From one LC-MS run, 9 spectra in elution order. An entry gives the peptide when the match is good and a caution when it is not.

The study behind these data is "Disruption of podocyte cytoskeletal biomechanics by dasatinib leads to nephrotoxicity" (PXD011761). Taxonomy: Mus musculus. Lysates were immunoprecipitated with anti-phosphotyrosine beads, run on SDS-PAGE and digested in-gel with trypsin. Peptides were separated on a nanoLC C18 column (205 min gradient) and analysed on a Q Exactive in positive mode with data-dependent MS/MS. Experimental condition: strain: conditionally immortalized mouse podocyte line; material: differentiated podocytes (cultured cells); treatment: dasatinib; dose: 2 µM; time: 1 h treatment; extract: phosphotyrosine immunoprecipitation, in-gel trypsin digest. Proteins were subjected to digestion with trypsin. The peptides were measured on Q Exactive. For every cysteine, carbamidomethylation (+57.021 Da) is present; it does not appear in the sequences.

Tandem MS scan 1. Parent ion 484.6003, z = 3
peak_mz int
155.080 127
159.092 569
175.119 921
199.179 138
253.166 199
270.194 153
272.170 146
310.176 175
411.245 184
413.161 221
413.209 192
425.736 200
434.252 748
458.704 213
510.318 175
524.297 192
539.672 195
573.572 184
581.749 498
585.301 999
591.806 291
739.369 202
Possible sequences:
* LREGEPGWVRPR | 90%
Annotation: imm W at 159.09, y1 at 175.12, b2-NH3 at 253.17, b2 at 270.19, y2 at 272.17, y3-NH3 at 411.25, y7-NH3^2+ at 425.74, y7^2+ at 434.25, y4-NH3 at 510.32, b5 at 585.30, y10^2+ at 591.81, b7 at 739.37

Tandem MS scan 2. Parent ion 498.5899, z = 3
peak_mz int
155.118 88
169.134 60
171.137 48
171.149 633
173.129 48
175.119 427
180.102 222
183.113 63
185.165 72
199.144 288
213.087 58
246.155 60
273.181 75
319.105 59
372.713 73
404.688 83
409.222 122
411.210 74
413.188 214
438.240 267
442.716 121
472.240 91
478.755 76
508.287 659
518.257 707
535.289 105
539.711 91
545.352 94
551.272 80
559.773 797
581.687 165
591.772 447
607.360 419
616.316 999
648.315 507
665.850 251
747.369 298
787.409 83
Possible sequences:
* VVIM[Oxidation]CASGDTIRR | 99%
Annotation: a2 at 171.15, y1 at 175.12, b2 at 199.14, y4^2+ at 273.18, internal-CAS at 319.11, y8^2+ at 438.24, y9^2+ at 518.26, y4 at 545.35, y10-CH4SO^2+ at 559.77, y10^2+ at 591.77, y11-CH4SO^2+ at 616.32, y11^2+ at 648.32, y7-NH3 at 787.41

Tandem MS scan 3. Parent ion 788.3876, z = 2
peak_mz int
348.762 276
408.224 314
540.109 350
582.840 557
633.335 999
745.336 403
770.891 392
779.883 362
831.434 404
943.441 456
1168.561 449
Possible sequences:
* SRLCNNPTPQFGGK | 60%
Annotation: y4 at 408.22, y6 at 633.34, b6 at 745.34, y8 at 831.43, b8 at 943.44, b10 at 1168.56

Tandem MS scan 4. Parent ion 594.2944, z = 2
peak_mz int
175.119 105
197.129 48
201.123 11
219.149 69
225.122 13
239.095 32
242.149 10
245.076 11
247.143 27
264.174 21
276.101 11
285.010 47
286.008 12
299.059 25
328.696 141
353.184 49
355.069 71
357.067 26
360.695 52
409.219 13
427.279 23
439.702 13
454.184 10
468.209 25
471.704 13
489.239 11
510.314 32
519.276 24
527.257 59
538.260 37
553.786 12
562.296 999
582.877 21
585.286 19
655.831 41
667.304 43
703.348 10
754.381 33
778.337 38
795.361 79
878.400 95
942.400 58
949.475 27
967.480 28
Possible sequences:
* [Gln->pyro-Glu]-QLQDEM[Oxidation]LRR | 90%
Annotation: y1 at 175.12, a2 at 197.13, b2 at 225.12, y5-CH4SO^2+ at 328.70, b3 at 353.18, y5^2+ at 360.70, y3-NH3 at 427.28, b4 at 468.21, precursor-CH4SO^2+ at 562.30, precursor-H2O^2+ at 585.29, y5-NH3 at 703.35, b8-CH4SO at 949.48
Probable second peptide in the scan: FVM[Oxidation]QEEFSR (2+), giving b2 at 247.14, y3 at 409.22, y4 at 538.26, y5 at 667.30, y6 at 795.36, y7 at 942.40

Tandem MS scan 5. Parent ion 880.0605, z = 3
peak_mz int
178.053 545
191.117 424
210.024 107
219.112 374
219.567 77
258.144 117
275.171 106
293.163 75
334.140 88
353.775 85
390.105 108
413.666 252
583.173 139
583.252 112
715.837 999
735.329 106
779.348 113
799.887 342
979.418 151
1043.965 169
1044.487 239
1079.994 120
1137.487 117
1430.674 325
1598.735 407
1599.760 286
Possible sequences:
* FAFDACNDVPAPPKESSASEGADQK | 90%
Annotation: a2 at 191.12, b2 at 219.11, y2-NH3 at 258.14, y2 at 275.17, internal-AFD at 334.14, internal-CND at 390.11, y14^2+ at 715.84, y16^2+ at 799.89, y10 at 979.42, y20^2+ at 1043.97, b10 at 1137.49, y14 at 1430.67, y16 at 1598.74

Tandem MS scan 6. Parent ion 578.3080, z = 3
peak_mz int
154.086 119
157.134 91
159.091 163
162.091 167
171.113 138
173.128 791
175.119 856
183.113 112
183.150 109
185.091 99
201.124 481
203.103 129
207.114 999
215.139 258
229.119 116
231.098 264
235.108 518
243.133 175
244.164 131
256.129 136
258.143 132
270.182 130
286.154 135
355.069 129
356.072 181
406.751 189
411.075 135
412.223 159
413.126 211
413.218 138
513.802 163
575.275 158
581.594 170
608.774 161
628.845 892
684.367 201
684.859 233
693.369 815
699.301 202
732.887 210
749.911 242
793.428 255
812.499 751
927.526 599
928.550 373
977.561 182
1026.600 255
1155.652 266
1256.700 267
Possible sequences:
* FSLETEVDLRGPLEK | 99%
Annotation: internal-SL-CO at 173.13, internal-SL-H2O at 183.11, internal-SL at 201.12, internal-ET-CO at 203.10, a2 at 207.11, internal-LE-CO at 215.14, internal-EV at 229.12, internal-ET at 231.10, b2 at 235.11, internal-LE at 243.13, y2-H2O at 258.14, y7^2+ at 406.75, y9^2+ at 513.80, y11^2+ at 628.85, y12-H2O^2+ at 684.37, y12-NH3^2+ at 684.86, y12^2+ at 693.37, y13^2+ at 749.91, y14^2+ at 793.43, y7 at 812.50, y8 at 927.53, y9 at 1026.60, y10 at 1155.65, y11 at 1256.70

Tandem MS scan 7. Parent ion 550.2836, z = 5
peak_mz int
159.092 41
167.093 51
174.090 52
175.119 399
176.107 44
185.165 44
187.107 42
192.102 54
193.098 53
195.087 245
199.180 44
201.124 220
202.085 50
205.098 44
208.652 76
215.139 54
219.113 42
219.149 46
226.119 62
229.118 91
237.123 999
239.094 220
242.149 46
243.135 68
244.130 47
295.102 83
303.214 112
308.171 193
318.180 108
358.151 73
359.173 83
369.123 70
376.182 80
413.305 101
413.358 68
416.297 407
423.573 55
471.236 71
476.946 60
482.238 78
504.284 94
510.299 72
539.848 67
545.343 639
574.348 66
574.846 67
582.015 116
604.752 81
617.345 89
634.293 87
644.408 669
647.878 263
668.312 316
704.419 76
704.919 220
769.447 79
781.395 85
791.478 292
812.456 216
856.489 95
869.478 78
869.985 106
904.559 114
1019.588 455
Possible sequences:
* TYGHLYM[Oxidation]QNSELFKDLFVELKR | 99%
Annotation: internal-GH-CO at 167.09, y1 at 175.12, internal-GH at 195.09, internal-DL-CO at 201.12, y3^2+ at 208.65, internal-EL-CO at 215.14, internal-DL at 229.12, a2 at 237.12, internal-EL at 243.14, internal-KD at 244.13, y2 at 303.21, internal-GHL at 308.17, internal-YGH at 358.15, b6-H2O^2+ at 359.17, y3 at 416.30, internal-YGHL at 471.24, internal-LFKD at 504.28, y8^2+ at 510.30, y4 at 545.34, y9^2+ at 574.35, y9^2+ isotope at 574.85, y5 at 644.41, y10^2+ at 647.88, y11^2+ at 704.42, y6 at 791.48, y13^2+ at 812.46, y14^2+ at 869.48, y14^2+ isotope at 869.99, y7 at 904.56, y8 at 1019.59

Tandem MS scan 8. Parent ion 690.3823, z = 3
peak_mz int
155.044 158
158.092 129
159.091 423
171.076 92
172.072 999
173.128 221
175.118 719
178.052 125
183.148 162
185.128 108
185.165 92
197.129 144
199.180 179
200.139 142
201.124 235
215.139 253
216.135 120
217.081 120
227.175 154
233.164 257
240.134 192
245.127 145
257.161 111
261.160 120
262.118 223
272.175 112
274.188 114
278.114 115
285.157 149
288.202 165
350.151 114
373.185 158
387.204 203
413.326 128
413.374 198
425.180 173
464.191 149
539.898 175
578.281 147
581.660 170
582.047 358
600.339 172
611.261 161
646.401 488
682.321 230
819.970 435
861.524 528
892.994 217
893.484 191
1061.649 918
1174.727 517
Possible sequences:
* GNIFNYWITVSKPVFRK | 90%
Annotation: b2-NH3 at 155.04, imm W at 159.09, b2 at 172.07, a3 at 257.16, b3 at 285.16, internal-FNY at 425.18, internal-NYW at 464.19, internal-FNYW at 611.26, y5 at 646.40, y7 at 861.52, y14^2+ at 892.99, y9 at 1061.65, y10 at 1174.73

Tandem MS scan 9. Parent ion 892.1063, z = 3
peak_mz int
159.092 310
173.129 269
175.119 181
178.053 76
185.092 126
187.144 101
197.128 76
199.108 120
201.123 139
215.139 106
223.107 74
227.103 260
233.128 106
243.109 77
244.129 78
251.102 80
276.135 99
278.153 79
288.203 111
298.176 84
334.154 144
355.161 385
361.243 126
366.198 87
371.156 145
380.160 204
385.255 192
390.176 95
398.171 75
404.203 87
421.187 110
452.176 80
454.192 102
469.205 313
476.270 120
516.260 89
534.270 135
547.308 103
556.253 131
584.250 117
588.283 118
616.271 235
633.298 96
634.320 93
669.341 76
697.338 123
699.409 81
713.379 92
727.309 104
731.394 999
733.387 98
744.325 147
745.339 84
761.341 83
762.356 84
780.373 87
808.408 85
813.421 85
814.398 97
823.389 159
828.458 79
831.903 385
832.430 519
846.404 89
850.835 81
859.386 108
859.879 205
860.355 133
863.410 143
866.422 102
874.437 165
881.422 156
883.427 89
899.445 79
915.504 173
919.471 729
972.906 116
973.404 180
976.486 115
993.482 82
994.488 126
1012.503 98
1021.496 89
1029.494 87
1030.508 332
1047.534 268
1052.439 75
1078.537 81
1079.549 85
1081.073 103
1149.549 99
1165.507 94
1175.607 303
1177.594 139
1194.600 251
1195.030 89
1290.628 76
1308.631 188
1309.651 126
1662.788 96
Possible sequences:
* YSFWLTTIPEQNFQSTPSADTLK | 99%
Annotation: imm W at 159.09, internal-PS at 185.09, internal-LT-CO at 187.14, internal-LT-H2O at 197.13, internal-TP at 199.11, internal-LT at 215.14, a2 at 223.11, internal-PE at 227.10, internal-QN at 243.11, b2 at 251.10, internal-FQ at 276.14, internal-FW at 334.15, internal-PEQ at 355.16, y3 at 361.24, y7^2+ at 366.20, internal-PSAD at 371.16, b3-H2O at 380.16, internal-QNF at 390.18, b3 at 398.17, internal-SFW at 421.19, internal-PEQN at 469.21, y4 at 476.27, internal-SFWL at 534.27, y5 at 547.31, a4 at 556.25, b4 at 584.25, internal-PEQNF at 616.27, a5 at 669.34, b5 at 697.34, y7-H2O at 713.38, y7 at 731.39, internal-PEQNFQ at 744.33, b6-H2O at 780.37, y15-NH3^2+ at 823.39, y15^2+ at 831.90, y8 at 832.43, b7-H2O at 881.42, b7 at 899.45, y9 at 919.47, b8-H2O at 994.49, b8 at 1012.50, y10-NH3 at 1030.51, y10 at 1047.53, y11 at 1194.60, y12-H2O at 1290.63, y12 at 1308.63, y15 at 1662.79